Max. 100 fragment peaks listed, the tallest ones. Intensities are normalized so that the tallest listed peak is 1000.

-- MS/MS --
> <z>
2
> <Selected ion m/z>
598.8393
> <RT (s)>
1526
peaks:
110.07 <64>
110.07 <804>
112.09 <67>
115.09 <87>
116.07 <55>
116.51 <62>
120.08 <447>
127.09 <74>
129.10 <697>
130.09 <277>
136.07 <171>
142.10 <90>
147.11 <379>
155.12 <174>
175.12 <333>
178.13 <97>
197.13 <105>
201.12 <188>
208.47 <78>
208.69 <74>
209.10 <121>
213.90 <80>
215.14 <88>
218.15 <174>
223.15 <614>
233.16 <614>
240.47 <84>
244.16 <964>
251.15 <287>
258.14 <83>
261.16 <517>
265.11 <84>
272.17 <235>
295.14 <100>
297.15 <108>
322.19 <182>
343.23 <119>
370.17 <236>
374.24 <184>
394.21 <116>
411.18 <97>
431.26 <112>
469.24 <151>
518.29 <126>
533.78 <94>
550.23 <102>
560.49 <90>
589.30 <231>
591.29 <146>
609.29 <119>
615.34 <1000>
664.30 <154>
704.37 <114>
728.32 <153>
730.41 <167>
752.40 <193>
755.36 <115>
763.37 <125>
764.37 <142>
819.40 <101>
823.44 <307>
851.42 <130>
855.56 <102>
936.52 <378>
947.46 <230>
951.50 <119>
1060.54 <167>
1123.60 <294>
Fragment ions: [(147.11, "y1"), (431.26, "y4"), (518.29, "y5"), (615.34, "y6"), (752.40, "y7"), (823.44, "y8"), (936.52, "y9"), (261.16, "b2"), (374.24, "b3"), (951.50, "b9"), (129.10, "y1-H2O"), (130.09, "y1-NH3"), (233.16, "a2"), (322.19, "int. IAH"), (370.17, "int. PSAN"), (469.24, "int. PSANV"), (110.07, "imm(H)"), (120.08, "imm(F)")]
First choice: FIIAHPSANVK [firm]
Mods: none; Molecular formula: C56H89N15O14; Theoretical neutral mass: 1195.6713 Da; Error: -6.1 ppm; Share of listed intensity explained: 46%; Source protein: L-glutamate gamma-semialdehyde dehydrogenase (Fjoh_1753, A5FJ30); Neutral mass: 1195.664 Da; Cleavage: one end was not made by the enzyme; Stretches of unproven order: F1-I2, A8-N9

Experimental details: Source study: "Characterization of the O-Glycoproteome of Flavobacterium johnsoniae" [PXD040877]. Organism: Flavobacterium johnsoniae UW101. Proteolytic enzyme: trypsin. Mass spectrometer used: Orbitrap Fusion Lumos.